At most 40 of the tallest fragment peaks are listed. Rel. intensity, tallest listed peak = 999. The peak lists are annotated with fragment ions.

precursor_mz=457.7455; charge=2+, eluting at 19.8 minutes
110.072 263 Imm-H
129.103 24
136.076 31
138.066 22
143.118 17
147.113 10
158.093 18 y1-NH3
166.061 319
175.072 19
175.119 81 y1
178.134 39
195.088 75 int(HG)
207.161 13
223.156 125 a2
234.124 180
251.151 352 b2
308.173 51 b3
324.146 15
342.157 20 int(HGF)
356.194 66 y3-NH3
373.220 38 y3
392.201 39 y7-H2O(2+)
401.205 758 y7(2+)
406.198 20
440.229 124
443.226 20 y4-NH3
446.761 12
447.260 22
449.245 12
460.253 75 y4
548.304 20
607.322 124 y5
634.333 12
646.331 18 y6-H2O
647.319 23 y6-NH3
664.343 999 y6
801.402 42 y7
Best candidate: IHGFSPTR (0.99)
Elemental formula: C41H63N13O11; Monoisotopic mass: 913.4770 Da; Precursor error: -0.6 ppm; Intensity explained: 78%; Cleavages seen: 6 of 7; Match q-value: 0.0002; Protein: Alpha-1B-glycoprotein (A1bg, Q19LI2); Residues: 265-272; Species: Mus musculus

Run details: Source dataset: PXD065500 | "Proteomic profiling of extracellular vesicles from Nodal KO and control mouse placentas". The sample was prepared from Mus musculus. Digested with trypsin. What were the spectra measured on? Orbitrap Fusion.